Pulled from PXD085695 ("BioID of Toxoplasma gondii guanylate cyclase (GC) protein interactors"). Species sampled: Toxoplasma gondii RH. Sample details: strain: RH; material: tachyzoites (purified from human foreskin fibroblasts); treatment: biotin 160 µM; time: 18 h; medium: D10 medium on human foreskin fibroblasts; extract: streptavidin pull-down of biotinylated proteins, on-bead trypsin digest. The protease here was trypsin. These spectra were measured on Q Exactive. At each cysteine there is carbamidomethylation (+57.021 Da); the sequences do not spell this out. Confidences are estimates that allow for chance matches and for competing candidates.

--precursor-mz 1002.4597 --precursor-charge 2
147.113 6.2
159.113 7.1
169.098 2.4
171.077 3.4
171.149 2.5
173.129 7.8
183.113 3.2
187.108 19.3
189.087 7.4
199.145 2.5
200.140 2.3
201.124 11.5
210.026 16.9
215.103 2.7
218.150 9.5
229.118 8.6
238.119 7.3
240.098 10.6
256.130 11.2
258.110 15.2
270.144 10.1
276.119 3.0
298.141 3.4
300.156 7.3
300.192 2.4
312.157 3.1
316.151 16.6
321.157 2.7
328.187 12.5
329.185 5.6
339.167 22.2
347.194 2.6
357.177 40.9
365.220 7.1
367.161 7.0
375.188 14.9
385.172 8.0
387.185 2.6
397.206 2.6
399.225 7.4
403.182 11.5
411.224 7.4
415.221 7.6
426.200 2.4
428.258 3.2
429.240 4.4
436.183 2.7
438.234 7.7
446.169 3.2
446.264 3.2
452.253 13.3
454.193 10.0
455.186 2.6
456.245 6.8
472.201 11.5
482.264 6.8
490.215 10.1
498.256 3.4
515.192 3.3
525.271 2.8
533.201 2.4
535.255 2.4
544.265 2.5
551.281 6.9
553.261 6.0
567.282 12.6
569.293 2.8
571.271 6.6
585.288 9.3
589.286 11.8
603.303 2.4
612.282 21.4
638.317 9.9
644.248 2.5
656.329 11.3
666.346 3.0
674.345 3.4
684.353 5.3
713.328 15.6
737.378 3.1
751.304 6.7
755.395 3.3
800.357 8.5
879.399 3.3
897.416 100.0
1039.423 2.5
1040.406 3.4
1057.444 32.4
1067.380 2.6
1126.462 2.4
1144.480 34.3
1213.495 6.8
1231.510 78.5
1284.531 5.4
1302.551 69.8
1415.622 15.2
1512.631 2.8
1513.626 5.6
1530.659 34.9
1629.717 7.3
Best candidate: VSSTVDLASSCPSTCSFAK
Estimated confidence: very strong, 99%
Calculated monoisotopic mass: 2002.8976 Da; Mass error: +3.6 ppm; Matched intensity: 71%; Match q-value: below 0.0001; Protein: Acetyl-coA carboxylase (BN1205_071180, V4YZX5); Residues: 1784-1802
Ion assignments:
* 147.11 = y1
* 218.15 = y2
* 365.22 = y3
* 452.25 = y4
* 612.28 = y5
* 713.33 = y6
* 800.36 = y7
* 897.42 = y8
* 1057.44 = y9
* 1144.48 = y10
* 1231.51 = y11
* 1302.55 = y12
* 1415.62 = y13
* 1530.66 = y14
* 1629.72 = y15
* 187.11 = b2
* 375.19 = b4
* 589.29 = b6
* 200.14 = y2-H2O
* 201.12 = y2-NH3
* 879.40 = y8-H2O
* 1126.46 = y10-H2O
* 1213.50 = y11-H2O
* 1284.53 = y12-H2O
* 1513.63 = y14-NH3
* 169.10 = b2-H2O
* 256.13 = b3-H2O
* 357.18 = b4-H2O
* 456.25 = b5-H2O
* 571.27 = b6-H2O
* 684.35 = b7-H2O
* 755.40 = b8-H2O
* 159.11 = a2
* 347.19 = a4
* 171.08 = internal-ST-H2O
* 189.09 = internal-ST
* 215.10 = internal-VD
* 229.12 = internal-DL
* 258.11 = internal-SST-H2O
* 276.12 = internal-SST
* 298.14 = internal-TVD-H2O
* 300.16 = internal-DLA
* 316.15 = internal-TVD
* 328.19 = internal-VDL
* 387.19 = internal-DLAS
* 399.23 = internal-VDLA
* 403.18 = internal-STVD
* 446.17 = internal-CPST
* 533.20 = internal-PSTCS